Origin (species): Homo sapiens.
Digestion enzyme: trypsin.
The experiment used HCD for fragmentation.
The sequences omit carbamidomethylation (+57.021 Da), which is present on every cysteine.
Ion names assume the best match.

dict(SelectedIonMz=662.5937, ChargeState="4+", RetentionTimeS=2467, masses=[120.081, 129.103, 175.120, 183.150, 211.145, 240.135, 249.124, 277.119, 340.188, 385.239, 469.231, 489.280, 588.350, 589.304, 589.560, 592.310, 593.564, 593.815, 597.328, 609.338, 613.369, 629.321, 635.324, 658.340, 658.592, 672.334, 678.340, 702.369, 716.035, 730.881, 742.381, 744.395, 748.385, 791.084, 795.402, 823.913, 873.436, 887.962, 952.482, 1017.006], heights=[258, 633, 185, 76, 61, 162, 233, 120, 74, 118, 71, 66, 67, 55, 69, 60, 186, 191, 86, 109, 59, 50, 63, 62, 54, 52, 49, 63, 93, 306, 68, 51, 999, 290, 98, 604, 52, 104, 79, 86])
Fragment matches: y1 +R 175.120 | y5 613.369 | y6^2+ +R 385.239 | y10^2+ 609.338 | y12^2+ +GE 702.369 | y13^2+ +G 730.881 | y14^2+ +E 795.402 | y15^2+ +G 823.913 | y16^2+ +K 887.962 | y16^3+ 592.310 | y17^2+ +E 952.482 | y17^3+ 635.324 | y18^2+ +E 1017.006 | y18^3+ 678.340 | y19^3+ +L 716.035 | y20^3+ +P 748.385 | y21^3+ +K 791.084 | y21^4+ 593.564 | b2 +FE 277.119 | b6 744.395 | b7 +E 873.436 | a2 249.124 | precursor-17^4+ 658.340 | internal PL-28 183.150 | internal PL 211.145 | internal PLE 340.188 | internal PLEE 469.231 | internal PLEEK 597.328 | imm(F) 120.081 | y21^4+ isotope 593.815 | precursor-17^4+ isotope 658.592
Peptide: FEKPLEEKGEGGEFSVDRPIIDR
Confidence: 0.99
Modified residues: none
Chemical formula: C117H183N31O39
Calculated monoisotopic mass: 2646.3289 Da
Mass error: +6.3 ppm
Backbone bonds with an ion: 14 of 22
Protein: SERPINE1 mRNA-binding protein 1 (SERBP1, Q8NC51)
Residues: 138-160